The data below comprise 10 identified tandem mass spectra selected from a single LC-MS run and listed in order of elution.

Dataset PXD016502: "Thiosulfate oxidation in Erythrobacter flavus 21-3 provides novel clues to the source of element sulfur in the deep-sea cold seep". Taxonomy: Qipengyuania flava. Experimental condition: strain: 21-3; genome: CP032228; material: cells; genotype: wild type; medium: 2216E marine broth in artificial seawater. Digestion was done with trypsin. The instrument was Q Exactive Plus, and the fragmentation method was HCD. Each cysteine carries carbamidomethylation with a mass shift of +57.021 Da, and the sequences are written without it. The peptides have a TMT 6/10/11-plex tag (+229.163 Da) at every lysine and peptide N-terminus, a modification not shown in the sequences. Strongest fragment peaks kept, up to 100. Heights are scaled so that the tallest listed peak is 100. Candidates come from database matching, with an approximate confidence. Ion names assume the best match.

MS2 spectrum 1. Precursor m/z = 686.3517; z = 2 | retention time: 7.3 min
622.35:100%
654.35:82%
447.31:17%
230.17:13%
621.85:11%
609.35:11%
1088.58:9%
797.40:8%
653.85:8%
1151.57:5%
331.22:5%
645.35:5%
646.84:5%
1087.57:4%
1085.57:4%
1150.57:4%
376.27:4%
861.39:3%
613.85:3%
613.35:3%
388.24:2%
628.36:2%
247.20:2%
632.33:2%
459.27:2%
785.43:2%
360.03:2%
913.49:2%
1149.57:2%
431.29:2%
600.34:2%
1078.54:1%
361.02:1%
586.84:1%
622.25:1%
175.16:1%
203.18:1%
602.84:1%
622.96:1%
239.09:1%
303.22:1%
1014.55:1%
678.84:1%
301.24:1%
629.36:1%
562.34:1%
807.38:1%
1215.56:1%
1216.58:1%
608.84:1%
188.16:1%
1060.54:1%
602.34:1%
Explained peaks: {"376.27": "y1 +K", "447.31": "y2 +A", "562.34": "y3 +D", "331.22": "b1 +T", "388.24": "b2 +G", "459.27": "b3 +A", "861.39": "b7-CH4SO", "303.22": "a1", "431.29": "a3", "654.35": "p-CH4SO++", "230.17": "tag ion"}
Candidates: {"TGAGM(ox)M(ox)DAK": "90%"}
Formula: C50[13C]8H100N12[15N]2O19S2

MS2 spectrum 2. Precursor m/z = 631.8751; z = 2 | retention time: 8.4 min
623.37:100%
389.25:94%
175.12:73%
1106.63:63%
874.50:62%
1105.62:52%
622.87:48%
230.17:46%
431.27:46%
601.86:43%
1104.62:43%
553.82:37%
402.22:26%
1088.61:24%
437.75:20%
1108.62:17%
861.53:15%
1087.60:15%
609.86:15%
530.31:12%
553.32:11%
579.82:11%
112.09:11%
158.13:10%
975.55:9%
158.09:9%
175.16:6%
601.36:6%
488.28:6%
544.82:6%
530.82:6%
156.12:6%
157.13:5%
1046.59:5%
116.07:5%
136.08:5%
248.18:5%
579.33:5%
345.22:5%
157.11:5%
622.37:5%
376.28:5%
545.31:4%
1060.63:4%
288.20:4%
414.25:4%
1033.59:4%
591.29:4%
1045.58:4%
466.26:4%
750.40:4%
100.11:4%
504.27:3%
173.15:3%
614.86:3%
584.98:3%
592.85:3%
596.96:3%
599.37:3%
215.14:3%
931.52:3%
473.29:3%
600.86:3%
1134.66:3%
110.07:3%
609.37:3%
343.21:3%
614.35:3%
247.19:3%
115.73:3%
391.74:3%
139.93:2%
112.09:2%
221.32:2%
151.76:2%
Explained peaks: {"175.12": "y1 +R", "288.20": "y2 +L", "389.25": "y3 +T", "504.27": "y4 +D", "861.53": "y5 +K", "431.27": "y5++", "402.22": "b2 +GD", "874.50": "b4 +KD", "437.75": "b4++", "975.55": "b5 +T", "488.28": "b5++", "544.82": "b6++ +L", "157.11": "y1-H2O", "158.09": "y1-NH3", "622.87": "p-H2O++", "623.37": "p-NH3++", "215.14": "int. TL", "112.09": "imm(R-NH3)", "230.17": "tag ion"}
Candidates: {"GDKDTLR": "95%"}
Formula: C48[13C]8H97N13[15N]2O17

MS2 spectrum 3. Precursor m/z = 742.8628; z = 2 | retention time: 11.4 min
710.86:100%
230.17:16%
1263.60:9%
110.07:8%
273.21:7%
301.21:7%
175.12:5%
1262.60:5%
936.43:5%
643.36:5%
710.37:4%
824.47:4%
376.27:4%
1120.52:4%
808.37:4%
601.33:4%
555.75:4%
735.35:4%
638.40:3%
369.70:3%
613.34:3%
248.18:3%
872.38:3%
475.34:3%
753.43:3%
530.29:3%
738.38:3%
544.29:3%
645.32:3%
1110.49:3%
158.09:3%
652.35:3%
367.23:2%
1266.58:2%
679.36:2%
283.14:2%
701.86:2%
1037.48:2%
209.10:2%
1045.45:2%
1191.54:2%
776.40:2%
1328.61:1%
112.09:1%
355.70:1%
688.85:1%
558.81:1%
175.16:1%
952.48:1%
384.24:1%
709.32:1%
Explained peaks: {"175.12": "y1 +R", "613.34": "y6", "776.40": "y7 +Y", "936.43": "y8 +C", "1037.48": "y9 +T", "301.21": "b1 +A", "709.32": "b4 +M(ox)TC", "872.38": "b5 +Y", "158.09": "y1-NH3", "1120.52": "y10-CH4SO", "384.24": "b2-CH4SO", "645.32": "b4-CH4SO", "273.21": "a1", "710.86": "p-CH4SO++", "112.09": "imm(R-NH3)", "230.17": "tag ion"}
Candidates: {"AM(ox)TCYPANVGR": "90%"}
Formula: C59[13C]4H102N17[15N]O19S2

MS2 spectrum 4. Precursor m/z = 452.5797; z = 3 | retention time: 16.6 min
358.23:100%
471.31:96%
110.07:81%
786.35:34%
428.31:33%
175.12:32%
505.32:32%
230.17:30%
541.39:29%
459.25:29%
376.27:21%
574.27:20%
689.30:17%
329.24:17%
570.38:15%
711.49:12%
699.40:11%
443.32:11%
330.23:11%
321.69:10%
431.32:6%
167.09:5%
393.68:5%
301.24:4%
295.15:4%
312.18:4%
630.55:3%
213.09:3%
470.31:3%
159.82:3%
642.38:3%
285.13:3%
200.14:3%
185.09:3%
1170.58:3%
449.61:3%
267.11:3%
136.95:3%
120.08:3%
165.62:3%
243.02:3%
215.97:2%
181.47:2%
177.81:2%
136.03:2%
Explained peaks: {"175.12": "y1 +R", "312.18": "y2 +H", "459.25": "y3 +F", "574.27": "y4 +D", "689.30": "y5 +D", "786.35": "y6 +P", "393.68": "y6++", "358.23": "b1 +Q", "471.31": "b2 +L", "570.38": "b3 +V", "295.15": "y2-NH3", "330.23": "a1", "443.32": "a2", "185.09": "int. PD-CO", "213.09": "int. PD", "285.13": "int. FH", "110.07": "imm(H)", "120.08": "imm(F)", "230.17": "tag ion"}
Candidates: {"QLVPDDFHR": "99%"}
Formula: C58[13C]4H95N16[15N]O17
Another precursor seems to contribute: VVLIGHEK (3+), giving y1 376.27, b2 428.31, y2 505.32, b3 541.39, y3 642.38, y4 699.40, b5 711.49

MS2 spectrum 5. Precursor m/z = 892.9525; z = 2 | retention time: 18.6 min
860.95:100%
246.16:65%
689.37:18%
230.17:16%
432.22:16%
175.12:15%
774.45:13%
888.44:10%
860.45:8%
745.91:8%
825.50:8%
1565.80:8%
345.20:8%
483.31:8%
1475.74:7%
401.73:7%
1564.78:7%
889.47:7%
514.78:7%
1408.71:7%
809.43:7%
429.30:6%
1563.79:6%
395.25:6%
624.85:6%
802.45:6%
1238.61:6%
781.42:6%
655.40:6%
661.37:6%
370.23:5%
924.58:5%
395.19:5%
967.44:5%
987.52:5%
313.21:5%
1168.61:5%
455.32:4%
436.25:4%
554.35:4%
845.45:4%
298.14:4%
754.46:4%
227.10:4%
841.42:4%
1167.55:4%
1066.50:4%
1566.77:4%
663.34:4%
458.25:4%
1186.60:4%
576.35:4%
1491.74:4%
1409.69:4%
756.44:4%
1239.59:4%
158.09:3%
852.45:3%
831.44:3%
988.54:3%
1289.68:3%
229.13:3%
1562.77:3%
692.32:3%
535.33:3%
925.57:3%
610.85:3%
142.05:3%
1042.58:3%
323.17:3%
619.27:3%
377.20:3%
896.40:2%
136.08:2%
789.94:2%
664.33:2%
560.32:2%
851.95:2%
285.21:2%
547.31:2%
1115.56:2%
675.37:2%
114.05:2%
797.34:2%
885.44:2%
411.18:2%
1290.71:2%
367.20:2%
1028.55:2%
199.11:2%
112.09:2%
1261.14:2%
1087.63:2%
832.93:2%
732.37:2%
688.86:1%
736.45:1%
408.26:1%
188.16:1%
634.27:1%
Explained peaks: {"175.12": "y1 +R", "246.16": "y2 +A", "432.22": "y4 +AD", "634.27": "y6 +SD", "797.34": "y7 +Y", "896.40": "y8 +V", "967.44": "y9 +A", "1066.50": "y10 +V", "1167.55": "y11 +T", "1238.61": "y12 +A", "1408.71": "y14 +GI", "377.20": "b1 +M(ox)", "547.31": "b3 +GI", "158.09": "y1-NH3", "229.13": "y2-NH3", "370.23": "b2-CH4SO", "483.31": "b3-CH4SO", "554.35": "b4-CH4SO", "655.40": "b5-CH4SO", "754.46": "b6-CH4SO", "825.50": "b7-CH4SO", "1087.63": "b9-CH4SO", "860.95": "p-CH4SO++", "112.09": "imm(R-NH3)", "136.08": "imm(Y)", "230.17": "tag ion"}
Candidates: {"M(ox)GIATVAVYSDADAR": "99%"}
Formula: C73[13C]4H126N19[15N]O26S

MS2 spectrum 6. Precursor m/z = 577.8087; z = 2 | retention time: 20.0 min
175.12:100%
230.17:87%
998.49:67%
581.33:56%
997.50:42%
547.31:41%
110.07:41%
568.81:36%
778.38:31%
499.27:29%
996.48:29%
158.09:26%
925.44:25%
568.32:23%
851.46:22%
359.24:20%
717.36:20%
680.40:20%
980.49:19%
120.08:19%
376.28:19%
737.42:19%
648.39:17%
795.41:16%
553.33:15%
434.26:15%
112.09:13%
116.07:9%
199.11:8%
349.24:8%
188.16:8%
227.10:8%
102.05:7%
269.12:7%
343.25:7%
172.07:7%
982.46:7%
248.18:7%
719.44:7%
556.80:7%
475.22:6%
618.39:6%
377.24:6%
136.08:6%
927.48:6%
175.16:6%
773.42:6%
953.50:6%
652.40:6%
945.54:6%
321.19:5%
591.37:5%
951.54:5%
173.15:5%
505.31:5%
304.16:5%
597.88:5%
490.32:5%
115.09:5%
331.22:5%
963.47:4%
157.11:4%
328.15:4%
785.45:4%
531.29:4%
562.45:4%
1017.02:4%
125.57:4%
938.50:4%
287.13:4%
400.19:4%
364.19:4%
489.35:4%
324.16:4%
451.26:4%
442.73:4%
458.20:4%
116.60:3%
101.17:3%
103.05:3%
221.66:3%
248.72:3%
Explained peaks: {"175.12": "y1 +R", "304.16": "y2 +E", "475.22": "y4 +GN", "778.38": "y7 +GFV", "377.24": "b1 +F", "434.26": "b2 +G", "581.33": "b3 +F", "680.40": "b4 +V", "737.42": "b5 +G", "851.46": "b6 +N", "157.11": "y1-H2O", "158.09": "y1-NH3", "287.13": "y2-NH3", "400.19": "y3-H2O", "458.20": "y4-NH3", "963.47": "b7-NH3", "349.24": "a1", "553.33": "a3", "652.40": "a4", "102.05": "imm(E)", "112.09": "imm(R-NH3)", "120.08": "imm(F)", "230.17": "tag ion"}
Candidates: {"FGFVGNER": "99%"}
Formula: C50[13C]4H80N13[15N]O14

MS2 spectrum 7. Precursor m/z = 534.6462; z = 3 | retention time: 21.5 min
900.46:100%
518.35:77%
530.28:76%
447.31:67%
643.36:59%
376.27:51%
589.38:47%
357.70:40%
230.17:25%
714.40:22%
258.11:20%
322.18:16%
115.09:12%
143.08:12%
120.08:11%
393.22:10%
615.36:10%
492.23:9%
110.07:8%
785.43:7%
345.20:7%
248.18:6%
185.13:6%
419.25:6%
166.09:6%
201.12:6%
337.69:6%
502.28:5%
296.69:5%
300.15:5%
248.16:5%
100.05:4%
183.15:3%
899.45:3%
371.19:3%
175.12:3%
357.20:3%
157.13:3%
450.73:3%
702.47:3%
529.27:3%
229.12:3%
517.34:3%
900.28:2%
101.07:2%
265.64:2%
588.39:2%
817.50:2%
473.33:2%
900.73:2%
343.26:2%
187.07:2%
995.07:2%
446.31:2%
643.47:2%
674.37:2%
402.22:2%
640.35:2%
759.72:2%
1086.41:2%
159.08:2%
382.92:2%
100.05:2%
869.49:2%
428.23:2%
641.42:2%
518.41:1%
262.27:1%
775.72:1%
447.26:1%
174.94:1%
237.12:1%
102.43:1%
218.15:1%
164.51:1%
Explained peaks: {"376.27": "y1 +K", "447.31": "y2 +A", "518.35": "y3 +A", "589.38": "y4 +A", "702.47": "y5 +L", "817.50": "y6 +D", "345.20": "b1 +D", "402.22": "b2 +G", "530.28": "b3 +Q", "643.36": "b4 +I", "714.40": "b5 +A", "785.43": "b6 +A", "900.46": "b7 +D", "502.28": "a3", "615.36": "a4", "115.09": "int. AA-CO", "143.08": "int. AA", "157.13": "int. IA-CO", "159.08": "int. AD-CO", "185.13": "int. IA", "187.07": "int. AD", "201.12": "int. DL-CO", "229.12": "int. DL", "258.11": "int. AAD", "300.15": "int. ADL", "371.19": "int. IAAD", "101.07": "imm(Q)", "230.17": "tag ion"}
Candidates: {"DGQIAADLAAAK": "99%"}
Formula: C64[13C]8H122N16[15N]2O22

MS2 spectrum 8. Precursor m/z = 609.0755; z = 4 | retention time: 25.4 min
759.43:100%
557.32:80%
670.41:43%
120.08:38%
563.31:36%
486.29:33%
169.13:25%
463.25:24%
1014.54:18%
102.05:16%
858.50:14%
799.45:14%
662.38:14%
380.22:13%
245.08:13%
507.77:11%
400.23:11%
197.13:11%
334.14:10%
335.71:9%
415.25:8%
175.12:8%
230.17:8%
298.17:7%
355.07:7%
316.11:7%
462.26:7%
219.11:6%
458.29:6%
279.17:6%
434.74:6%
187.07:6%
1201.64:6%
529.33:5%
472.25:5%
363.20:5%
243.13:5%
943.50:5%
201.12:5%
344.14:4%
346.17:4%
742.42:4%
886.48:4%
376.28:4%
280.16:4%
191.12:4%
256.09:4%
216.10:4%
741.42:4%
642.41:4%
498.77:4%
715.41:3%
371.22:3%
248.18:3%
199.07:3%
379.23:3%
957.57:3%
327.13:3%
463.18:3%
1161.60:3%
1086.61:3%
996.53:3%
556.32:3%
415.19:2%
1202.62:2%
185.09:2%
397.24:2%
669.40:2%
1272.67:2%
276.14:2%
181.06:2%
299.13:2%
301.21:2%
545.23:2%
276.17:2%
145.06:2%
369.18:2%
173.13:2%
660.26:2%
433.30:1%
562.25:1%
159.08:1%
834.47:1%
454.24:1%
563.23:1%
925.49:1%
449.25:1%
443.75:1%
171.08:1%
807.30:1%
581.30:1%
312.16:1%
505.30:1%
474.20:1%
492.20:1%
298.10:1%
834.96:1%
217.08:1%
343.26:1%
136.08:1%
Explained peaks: {"175.12": "y1 +R", "276.17": "y2 +T", "363.20": "y3 +S", "462.26": "y4 +V", "563.31": "y5 +T", "662.38": "y6 +V", "759.43": "y7 +P", "380.22": "y7++", "858.50": "y8 +V", "957.57": "y9 +V", "1086.61": "y10 +E", "1201.64": "y11 +D", "1272.67": "y12 +A", "301.21": "b1 +A", "415.25": "b2 +N", "486.29": "b3 +A", "557.32": "b4 +A", "670.41": "b5 +I", "799.45": "b6 +E", "886.48": "b7 +S", "943.50": "b8 +G", "1014.54": "b9 +A", "1161.60": "b10 +F", "346.17": "y3-NH3", "741.42": "y7-H2O", "742.42": "y7-NH3", "371.22": "y7-H2O++", "397.24": "b2-H2O", "925.49": "b8-H2O", "996.53": "b9-H2O", "458.29": "a3", "529.33": "a4", "642.41": "a5", "145.06": "int. SG", "159.08": "int. AD-CO", "169.13": "int. VP-CO", "173.13": "int. VT-CO", "187.07": "int. AD", "191.12": "int. AF-CO", "197.13": "int. VP", "199.07": "int. ES-H2O", "201.12": "int. VT", "216.10": "int. SGA", "217.08": "int. ES", "219.11": "int. AF", "243.13": "int. IE", "245.08": "int. DE", "276.14": "int. GAF", "280.16": "int. PVT-H2O", "298.10": "int. ADE-H2O", "298.17": "int. PVT", "316.11": "int. ADE", "334.14": "int. FAD", "344.14": "int. DEV", "463.18": "int. FADE", "102.05": "imm(E)", "120.08": "imm(F)", "230.17": "tag ion"}
Candidates: {"ANAAIESGAFADEVVPVTVSTR": "99%"}
Formula: C103[13C]4H174N27[15N]O36

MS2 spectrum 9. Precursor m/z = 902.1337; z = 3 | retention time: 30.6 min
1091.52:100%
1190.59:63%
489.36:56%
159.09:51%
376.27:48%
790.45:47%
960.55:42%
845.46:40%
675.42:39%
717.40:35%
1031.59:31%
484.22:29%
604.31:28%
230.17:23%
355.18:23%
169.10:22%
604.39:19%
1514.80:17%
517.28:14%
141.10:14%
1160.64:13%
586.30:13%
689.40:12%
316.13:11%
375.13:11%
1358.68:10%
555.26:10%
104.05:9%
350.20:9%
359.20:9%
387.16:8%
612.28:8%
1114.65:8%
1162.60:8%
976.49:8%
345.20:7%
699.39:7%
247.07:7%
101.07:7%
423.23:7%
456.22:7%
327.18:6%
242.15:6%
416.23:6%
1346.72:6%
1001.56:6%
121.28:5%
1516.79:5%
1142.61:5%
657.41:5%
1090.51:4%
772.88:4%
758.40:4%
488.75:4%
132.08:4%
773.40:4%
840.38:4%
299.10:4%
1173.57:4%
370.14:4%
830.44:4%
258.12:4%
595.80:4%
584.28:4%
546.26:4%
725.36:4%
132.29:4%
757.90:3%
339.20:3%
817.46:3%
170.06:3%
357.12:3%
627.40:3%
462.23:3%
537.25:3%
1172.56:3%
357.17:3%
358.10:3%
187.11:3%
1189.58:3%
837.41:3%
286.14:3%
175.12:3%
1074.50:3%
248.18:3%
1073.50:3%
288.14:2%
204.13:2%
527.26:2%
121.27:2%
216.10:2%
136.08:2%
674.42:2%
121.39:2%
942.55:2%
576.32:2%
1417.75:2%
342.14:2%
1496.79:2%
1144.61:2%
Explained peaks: {"376.27": "y1 +K", "489.36": "y2 +L", "604.39": "y3 +D", "675.42": "y4 +A", "790.45": "y5 +D", "960.55": "y7 +GL", "1031.59": "y8 +A", "1160.64": "y9 +E", "1346.72": "y10 +W", "1417.75": "y11 +A", "1514.80": "y12 +P", "757.90": "y12++", "345.20": "b1 +D", "416.23": "b2 +A", "517.28": "b3 +T", "604.31": "b4 +S", "717.40": "b5 +L", "845.46": "b6 +Q", "976.49": "b7 +M", "1091.52": "b8 +D", "1190.59": "b9 +V", "1358.68": "b11 +PA", "657.41": "y4-H2O", "942.55": "y7-H2O", "1142.61": "y9-H2O", "1496.79": "y12-H2O", "586.30": "b4-H2O", "699.39": "b5-H2O", "1073.50": "b8-H2O", "1074.50": "b8-NH3", "576.32": "a4", "689.40": "a5", "817.46": "a6", "141.10": "int. PA-CO", "169.10": "int. PA", "242.15": "int. LQ", "247.07": "int. MD", "258.12": "int. AW", "286.14": "int. GLD", "288.14": "int. WE-CO", "316.13": "int. WE", "355.18": "int. PAW", "357.17": "int. AGLD", "375.13": "int. QMD", "387.16": "int. AWE", "484.22": "int. PAWE", "555.26": "int. PAWEA", "612.28": "int. PAWEAG", "101.07": "imm(Q)", "104.05": "imm(M)", "159.09": "imm(W)", "230.17": "tag ion", "758.40": "y12++ 13C"}
Candidates: {"DATSLQMDVPAWEAGLDADLK": "99%"}
Formula: C113[13C]8H192N26[15N]2O39S

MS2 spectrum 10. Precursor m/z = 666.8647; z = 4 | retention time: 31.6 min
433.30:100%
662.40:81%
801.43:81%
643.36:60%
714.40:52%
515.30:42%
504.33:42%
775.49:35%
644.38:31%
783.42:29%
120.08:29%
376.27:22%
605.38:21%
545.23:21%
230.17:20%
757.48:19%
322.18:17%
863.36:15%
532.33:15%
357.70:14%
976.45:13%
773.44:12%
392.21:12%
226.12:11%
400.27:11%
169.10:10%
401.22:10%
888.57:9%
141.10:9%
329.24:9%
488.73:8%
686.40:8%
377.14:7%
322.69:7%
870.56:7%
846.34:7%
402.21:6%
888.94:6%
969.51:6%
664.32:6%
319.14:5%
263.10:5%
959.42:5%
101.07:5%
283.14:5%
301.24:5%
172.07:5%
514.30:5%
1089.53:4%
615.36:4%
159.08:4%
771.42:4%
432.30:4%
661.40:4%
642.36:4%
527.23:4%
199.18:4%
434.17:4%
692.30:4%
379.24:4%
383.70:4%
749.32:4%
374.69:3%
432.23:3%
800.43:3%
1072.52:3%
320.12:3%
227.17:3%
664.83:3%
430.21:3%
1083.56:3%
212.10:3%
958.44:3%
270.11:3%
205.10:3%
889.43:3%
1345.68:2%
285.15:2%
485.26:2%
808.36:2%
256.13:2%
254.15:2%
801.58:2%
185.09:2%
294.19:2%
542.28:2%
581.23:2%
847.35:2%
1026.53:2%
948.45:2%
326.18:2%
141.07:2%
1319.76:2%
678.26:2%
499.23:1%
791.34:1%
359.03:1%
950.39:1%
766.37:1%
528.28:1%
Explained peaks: {"376.27": "y1 +K", "433.30": "y2 +G", "504.33": "y3 +A", "605.38": "y4 +T", "662.40": "y5 +G", "775.49": "y6 +L", "888.57": "y7 +L", "329.24": "b1 +V", "400.27": "b2 +A", "515.30": "b3 +D", "643.36": "b4 +Q", "714.40": "b5 +A", "801.43": "b6 +S", "969.51": "b8 +PA", "1026.53": "b9 +G", "1083.56": "b10 +G", "294.19": "y4-H2O++", "322.69": "y5-H2O++", "757.48": "y6-H2O", "379.24": "y6-H2O++", "870.56": "y7-H2O", "783.42": "b6-H2O", "301.24": "a1", "615.36": "a4", "686.40": "a5", "773.44": "a6", "141.07": "int. AS-H2O", "141.10": "int. PA-CO", "159.08": "int. AS", "169.10": "int. PA", "172.07": "int. GN", "185.09": "int. SP", "199.18": "int. LL-CO", "205.10": "int. GF", "226.12": "int. PAG", "227.17": "int. LL", "256.13": "int. ASP", "263.10": "int. FD", "283.14": "int. PAGG", "285.15": "int. GNL", "319.14": "int. FGN", "320.12": "int. GFD", "377.14": "int. GGFD", "430.21": "int. PAGGF", "434.17": "int. DFGN", "545.23": "int. PAGGFD", "101.07": "imm(Q)", "120.08": "imm(F)", "230.17": "tag ion"}
Candidates: {"VADQASPAGGFDFGNLLLGTAGK": "99%"}
Formula: C114[13C]8H192N28[15N]2O36